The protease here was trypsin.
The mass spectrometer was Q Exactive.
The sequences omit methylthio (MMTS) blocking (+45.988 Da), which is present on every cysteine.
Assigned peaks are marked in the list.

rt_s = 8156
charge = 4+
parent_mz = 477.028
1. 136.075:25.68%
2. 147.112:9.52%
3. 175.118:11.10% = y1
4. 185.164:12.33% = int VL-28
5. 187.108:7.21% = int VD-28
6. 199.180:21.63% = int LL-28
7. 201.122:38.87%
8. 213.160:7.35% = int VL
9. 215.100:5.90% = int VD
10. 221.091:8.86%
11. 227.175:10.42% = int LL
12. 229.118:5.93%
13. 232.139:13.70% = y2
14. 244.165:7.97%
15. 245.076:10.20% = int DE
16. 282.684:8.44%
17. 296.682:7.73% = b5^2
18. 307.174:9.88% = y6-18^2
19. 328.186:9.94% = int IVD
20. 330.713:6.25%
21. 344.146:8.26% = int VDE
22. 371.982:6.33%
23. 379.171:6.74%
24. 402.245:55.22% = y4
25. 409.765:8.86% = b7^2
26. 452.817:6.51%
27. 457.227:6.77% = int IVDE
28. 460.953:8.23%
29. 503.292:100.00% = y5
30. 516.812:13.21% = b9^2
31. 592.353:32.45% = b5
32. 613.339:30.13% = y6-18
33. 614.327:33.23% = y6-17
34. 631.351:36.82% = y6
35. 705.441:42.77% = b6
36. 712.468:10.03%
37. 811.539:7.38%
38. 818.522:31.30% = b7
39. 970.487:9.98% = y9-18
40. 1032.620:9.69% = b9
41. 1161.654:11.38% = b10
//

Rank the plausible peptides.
{"KHNVLLIVDEIQTGIGR": "99%"}